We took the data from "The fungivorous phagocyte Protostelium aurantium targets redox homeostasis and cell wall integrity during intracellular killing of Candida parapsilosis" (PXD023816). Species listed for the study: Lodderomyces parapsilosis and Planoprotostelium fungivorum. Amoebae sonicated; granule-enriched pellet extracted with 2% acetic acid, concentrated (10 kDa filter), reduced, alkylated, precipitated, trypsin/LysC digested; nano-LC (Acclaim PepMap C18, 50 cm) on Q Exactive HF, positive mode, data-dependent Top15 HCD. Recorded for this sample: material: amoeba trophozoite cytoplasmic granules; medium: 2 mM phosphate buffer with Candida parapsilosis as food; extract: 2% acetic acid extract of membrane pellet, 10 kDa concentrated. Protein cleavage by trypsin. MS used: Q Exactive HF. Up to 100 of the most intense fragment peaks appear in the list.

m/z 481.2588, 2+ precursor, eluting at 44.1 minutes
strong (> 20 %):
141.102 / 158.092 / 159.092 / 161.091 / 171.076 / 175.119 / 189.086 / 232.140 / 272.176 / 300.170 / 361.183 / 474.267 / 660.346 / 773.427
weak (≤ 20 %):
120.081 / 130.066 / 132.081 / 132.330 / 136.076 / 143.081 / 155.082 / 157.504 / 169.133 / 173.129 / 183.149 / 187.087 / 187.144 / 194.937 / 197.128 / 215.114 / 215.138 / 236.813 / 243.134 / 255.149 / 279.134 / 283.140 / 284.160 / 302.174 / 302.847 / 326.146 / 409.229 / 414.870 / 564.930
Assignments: 158.092 -> y1-NH3 | 159.092 -> immonium W | 161.091 -> a2 | 171.076 -> b2-H2O | 175.119 -> y1 | 187.144 -> internal TL-CO | 189.086 -> b2 | 197.128 -> internal TL-H2O | 215.114 -> y2-NH3 | 215.138 -> internal TL | 232.140 -> y2 | 243.134 -> internal IE | 272.176 -> internal LW-CO | 284.160 -> b3-H2O | 300.170 -> internal LW | 302.174 -> b3 | 361.183 -> y3 | 474.267 -> y4 | 660.346 -> y5 | 773.427 -> y6
Top candidate: STLWIEGR
Assignment confidence: 99%
Modifications: none
Monoisotopic mass: 960.5029 Da
Precursor mass error: +0.2 ppm
Share of listed intensity explained: 76%
Bond coverage: 6 of 7
Protein match: Endo-1,3-beta-glucanase Eng1 (PROFUN_05384, A0A2P6NQK5)
Location: 321-328
Taxon: Planoprotostelium fungivorum
Neutral mass: 960.503 Da
Stretches of unproven order: S1-T2